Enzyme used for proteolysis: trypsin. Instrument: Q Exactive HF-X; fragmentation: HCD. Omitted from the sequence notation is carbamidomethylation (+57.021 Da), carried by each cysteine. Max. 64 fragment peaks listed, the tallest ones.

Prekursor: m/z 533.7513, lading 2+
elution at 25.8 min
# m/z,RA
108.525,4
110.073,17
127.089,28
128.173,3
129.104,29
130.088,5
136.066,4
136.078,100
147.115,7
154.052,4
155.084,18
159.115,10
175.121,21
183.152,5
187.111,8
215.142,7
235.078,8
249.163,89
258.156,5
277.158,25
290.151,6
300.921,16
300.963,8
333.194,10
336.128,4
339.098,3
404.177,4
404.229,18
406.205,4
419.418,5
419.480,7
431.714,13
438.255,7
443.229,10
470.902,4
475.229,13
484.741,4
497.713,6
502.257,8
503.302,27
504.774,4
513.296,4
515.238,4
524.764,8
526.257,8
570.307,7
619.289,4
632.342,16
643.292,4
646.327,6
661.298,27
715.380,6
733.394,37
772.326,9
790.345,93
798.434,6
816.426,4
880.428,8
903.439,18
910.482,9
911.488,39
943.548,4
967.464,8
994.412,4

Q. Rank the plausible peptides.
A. YLEENQDR (prob. 0.90)

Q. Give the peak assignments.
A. 136.078 -> Imm-Y; 790.345 -> y(6); 249.163 -> a(2); 661.298 -> y(5); 277.158 -> b(2); 175.121 -> y(1); 903.439 -> y(7); 772.326 -> y(6)-H2O; 290.151 -> y(2); 643.292 -> y(5)-H2O; 406.205 -> b(3)
Apparently also in the isolation window: VSM(ox)TEVAGTR, 2+, precursor 533.77. Ions: 187.111 -> b(2); 333.194 -> y(3); 404.229 -> y(4); 503.302 -> y(5); 632.342 -> y(6); 733.394 -> y(7); 880.428 -> y(8); 967.464 -> y(9)